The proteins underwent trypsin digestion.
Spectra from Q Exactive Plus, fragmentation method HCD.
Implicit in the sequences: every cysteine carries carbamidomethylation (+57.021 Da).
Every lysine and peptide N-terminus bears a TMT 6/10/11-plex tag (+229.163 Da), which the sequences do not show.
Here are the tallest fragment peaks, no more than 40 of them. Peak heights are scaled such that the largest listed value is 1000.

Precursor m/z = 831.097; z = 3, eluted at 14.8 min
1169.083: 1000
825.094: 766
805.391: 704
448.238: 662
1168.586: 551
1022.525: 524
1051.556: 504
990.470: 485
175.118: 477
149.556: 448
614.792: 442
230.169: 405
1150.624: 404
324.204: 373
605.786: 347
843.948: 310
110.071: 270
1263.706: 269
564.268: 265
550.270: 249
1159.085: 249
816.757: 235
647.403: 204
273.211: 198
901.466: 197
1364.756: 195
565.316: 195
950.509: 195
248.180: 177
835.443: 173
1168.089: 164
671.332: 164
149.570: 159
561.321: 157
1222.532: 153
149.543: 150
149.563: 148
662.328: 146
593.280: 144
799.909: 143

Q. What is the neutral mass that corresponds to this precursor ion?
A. By the relation M = (m/z − 1.00728) × 3, M is 2490.269 Da.

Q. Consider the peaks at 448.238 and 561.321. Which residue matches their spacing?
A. The interval measures 113.083 and matches leucine or isoleucine (L/I), residue mass 113.084.

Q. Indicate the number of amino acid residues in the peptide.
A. Its length is 17 residues.

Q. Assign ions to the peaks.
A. Imm-H 110.071, y(1) 175.118, whole tag 230.169, y(3)++ 324.204, b(1) 448.238, b(2) 561.321, b(7)++ 564.268, b(8)-H2O++ 605.786, b(8)++ 614.792, y(3) 647.403, b(9)-H2O++ 662.328, b(9)++ 671.332, b(4) 805.391, prec-H2O+++ 825.094, y(13)-NH3++ 835.443, y(13)++ 843.948, y(14)++ 901.466, y(6) 950.509, b(6) 990.470, y(16)++ 1022.525, y(7) 1051.556, y(8) 1150.624, b(16)++ 1159.085, y(9) 1263.706, y(10) 1364.756

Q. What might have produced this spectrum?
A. W[Dioxidation]LEDQGHTLVTTSDKDR (fairly high)